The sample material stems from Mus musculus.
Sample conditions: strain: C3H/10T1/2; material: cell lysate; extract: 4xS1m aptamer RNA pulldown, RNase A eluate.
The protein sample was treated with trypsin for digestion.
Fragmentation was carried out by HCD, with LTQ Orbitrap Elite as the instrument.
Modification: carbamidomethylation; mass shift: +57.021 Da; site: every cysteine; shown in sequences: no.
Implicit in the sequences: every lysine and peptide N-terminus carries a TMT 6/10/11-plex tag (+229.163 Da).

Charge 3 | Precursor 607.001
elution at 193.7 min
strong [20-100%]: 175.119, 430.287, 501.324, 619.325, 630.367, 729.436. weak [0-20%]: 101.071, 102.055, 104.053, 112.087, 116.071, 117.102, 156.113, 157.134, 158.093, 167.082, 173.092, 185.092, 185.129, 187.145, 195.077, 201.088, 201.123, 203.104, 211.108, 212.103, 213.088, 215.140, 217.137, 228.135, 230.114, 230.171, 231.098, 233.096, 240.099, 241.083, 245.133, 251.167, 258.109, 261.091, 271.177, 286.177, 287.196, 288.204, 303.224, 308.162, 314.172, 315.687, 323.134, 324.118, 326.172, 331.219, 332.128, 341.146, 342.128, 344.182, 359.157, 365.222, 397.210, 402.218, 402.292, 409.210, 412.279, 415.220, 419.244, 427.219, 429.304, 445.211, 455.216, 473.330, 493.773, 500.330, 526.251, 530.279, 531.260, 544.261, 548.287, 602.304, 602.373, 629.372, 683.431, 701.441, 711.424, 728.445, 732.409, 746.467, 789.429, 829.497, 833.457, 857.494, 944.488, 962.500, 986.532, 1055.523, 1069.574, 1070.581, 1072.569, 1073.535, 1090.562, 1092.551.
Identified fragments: {"175.119": "y1 +R", "288.204": "y2 +I", "419.244": "y3 +M", "548.287": "y4 +E", "619.325": "y5 +A", "732.409": "y6 +L", "833.457": "y7 +T", "962.500": "y8 +E", "1090.562": "y9 +Q", "331.219": "b1 +T", "430.287": "b2 +V", "501.324": "b3 +A", "630.367": "b4 +E", "729.436": "b5 +V", "857.494": "b6 +Q", "986.532": "b7 +E", "158.093": "y1-NH3", "271.177": "y2-NH3", "402.218": "y3-NH3", "530.279": "y4-H2O", "531.260": "y4-NH3", "602.304": "y5-NH3", "944.488": "y8-H2O", "1073.535": "y9-NH3", "412.279": "b2-H2O", "711.424": "b5-H2O", "1069.574": "b8-H2O", "303.224": "a1", "402.292": "a2", "473.330": "a3", "602.373": "a4", "701.441": "a5", "829.497": "a6", "157.134": "int. LA-CO", "173.092": "int. AE-CO", "185.129": "int. LA", "187.145": "int. TL-CO", "201.088": "int. AE", "203.104": "int. ET-CO", "213.088": "int. ET-H2O", "215.140": "int. TL", "217.137": "int. MI-CO", "228.135": "int. VQ", "230.114": "int. QE-CO", "231.098": "int. ET", "233.096": "int. EM-CO", "240.099": "int. QE-H2O", "245.133": "int. MI", "258.109": "int. QE", "261.091": "int. EM", "286.177": "int. TLA", "314.172": "int. LAE", "326.172": "int. ETL-H2O", "332.128": "int. AEM", "341.146": "int. QET-H2O", "344.182": "int. ETL", "359.157": "int. QET", "415.220": "int. ETLA", "445.211": "int. LAEM", "101.071": "imm Q", "102.055": "imm E", "104.053": "imm M", "112.087": "imm R-NH3", "230.171": "cleaved tag", "1070.581": "b8-H2O isotope"}
Hits:
#1 TVAEVQETLAEMIR - 99%
PTMs: only the fixed ones
Elemental formula: C75[13C]4H136N19[15N]O26S
Explained intensity: 90%
From protein: Gem-associated protein 5 (Gemin5, Q8BX17)
Residues: 1363-1376
Measured neutral mass: 1817.981 Da
Residues the ladder does not order: none